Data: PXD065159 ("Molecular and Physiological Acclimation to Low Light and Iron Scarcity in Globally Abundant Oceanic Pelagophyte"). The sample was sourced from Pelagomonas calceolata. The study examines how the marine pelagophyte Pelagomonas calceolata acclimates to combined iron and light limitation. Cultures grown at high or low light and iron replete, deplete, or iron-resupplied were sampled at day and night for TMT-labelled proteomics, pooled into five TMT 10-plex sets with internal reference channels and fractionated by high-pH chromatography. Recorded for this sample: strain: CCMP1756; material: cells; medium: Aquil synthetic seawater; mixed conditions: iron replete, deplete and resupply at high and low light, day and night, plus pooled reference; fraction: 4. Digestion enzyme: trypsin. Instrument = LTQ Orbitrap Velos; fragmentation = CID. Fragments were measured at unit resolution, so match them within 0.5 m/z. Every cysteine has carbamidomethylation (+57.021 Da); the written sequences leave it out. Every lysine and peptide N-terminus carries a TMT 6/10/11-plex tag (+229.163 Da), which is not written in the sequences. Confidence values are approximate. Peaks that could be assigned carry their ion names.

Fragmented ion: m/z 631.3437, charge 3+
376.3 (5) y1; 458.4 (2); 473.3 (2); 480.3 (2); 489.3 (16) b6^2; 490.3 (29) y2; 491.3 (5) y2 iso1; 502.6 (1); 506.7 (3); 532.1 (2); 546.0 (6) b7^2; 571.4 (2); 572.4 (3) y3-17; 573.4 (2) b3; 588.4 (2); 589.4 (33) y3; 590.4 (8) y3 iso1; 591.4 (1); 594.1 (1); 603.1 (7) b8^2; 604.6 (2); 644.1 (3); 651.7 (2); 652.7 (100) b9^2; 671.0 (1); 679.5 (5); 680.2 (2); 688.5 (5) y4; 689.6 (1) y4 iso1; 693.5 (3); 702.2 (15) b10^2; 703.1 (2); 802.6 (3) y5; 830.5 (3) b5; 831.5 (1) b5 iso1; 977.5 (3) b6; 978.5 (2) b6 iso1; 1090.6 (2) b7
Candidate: EVDEQM[Oxidation]LNVVNK (confidence 0.99)
Chemical formula: C75[13C]8H140N18[15N]2O27S; Theoretical neutral mass: 1891.0127 Da; Precursor mass error: -1.8 ppm; Matched intensity: 87%; Backbone bonds with an ion: 8 of 11; Observed mass: 1891.009 Da; Order not shown by the fragments: E1-D3, E4-Q5